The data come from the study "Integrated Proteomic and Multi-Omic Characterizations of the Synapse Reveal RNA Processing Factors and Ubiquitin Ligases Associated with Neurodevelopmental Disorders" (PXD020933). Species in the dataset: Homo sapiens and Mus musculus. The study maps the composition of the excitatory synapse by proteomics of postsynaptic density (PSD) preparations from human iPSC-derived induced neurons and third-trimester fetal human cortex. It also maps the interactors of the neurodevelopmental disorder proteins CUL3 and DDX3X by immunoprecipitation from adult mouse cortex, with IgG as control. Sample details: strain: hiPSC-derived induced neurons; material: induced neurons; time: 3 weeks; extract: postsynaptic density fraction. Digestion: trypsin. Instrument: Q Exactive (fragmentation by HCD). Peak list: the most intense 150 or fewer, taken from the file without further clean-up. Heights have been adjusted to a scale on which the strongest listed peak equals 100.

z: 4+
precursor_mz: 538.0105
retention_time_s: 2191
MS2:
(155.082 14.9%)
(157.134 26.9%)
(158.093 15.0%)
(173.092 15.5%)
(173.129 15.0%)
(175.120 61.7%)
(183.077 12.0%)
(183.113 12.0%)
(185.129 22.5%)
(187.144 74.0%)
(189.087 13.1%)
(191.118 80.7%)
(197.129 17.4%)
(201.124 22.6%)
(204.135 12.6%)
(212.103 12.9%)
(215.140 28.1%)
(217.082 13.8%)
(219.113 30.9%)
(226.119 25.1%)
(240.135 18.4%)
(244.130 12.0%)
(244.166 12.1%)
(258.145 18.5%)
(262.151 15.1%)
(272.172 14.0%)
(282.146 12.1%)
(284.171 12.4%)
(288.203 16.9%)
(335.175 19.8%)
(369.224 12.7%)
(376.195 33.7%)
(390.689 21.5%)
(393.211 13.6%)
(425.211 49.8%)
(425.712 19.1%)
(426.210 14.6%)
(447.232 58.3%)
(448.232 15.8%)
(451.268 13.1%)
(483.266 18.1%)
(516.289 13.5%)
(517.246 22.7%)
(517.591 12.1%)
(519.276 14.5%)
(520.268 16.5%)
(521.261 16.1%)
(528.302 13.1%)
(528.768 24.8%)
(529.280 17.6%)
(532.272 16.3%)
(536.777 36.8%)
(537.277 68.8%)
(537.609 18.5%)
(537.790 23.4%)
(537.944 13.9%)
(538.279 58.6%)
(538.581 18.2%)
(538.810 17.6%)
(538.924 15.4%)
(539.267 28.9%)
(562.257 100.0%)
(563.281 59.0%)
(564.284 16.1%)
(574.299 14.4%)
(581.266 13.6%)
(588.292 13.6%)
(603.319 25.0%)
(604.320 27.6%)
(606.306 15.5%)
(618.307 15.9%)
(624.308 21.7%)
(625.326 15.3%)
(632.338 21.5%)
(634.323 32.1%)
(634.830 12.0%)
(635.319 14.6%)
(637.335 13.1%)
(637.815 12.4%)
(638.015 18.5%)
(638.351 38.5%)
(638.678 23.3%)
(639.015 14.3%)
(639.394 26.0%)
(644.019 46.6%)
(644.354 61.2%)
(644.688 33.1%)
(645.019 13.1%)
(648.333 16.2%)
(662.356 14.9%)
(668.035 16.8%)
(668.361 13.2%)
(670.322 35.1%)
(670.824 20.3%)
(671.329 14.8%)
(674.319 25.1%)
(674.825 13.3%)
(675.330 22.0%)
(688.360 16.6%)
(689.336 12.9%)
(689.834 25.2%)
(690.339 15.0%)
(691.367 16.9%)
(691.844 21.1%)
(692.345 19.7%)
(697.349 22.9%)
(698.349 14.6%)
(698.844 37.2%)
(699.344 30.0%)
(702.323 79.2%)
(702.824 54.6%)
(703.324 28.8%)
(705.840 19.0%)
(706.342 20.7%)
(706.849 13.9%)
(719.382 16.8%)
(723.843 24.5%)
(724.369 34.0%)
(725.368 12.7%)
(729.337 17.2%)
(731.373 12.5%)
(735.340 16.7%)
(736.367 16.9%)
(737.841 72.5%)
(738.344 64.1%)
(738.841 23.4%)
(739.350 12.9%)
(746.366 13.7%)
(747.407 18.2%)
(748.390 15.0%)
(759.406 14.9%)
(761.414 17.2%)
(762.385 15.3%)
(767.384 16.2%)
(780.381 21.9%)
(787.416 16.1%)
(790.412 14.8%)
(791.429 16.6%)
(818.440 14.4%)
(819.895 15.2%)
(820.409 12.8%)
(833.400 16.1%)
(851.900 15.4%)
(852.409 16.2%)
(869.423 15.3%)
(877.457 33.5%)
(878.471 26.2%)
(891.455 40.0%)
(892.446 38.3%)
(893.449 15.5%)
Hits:
#1 WREEQM[+15.9949]ERLEALDANSR - 0.99
Elemental formula: C88H141N29O32S
Precursor error: +5.1 ppm
Bonds covered: 10 of 16
Protein: Clathrin light chain A (CLTA, P09496)
Taxon: Homo sapiens
Neutral mass: 2148.013 Da
Peaks accounted for:
y1 175.12
y2 262.15
y3 376.20
y4 447.23
y5 562.26
y11²⁺ 637.34
b5 729.34
b8²⁺ 581.27
b10²⁺ 702.32
b11²⁺ 737.84
b13²⁺ 851.90
y1-NH3 158.09
y4 M+1 448.23
b10²⁺ M+1 702.82
b10²⁺ M+2 703.32
b11²⁺ M+1 738.34
b11²⁺ M+2 738.84
b11²⁺ M+3 739.35
b13²⁺ M+1 852.41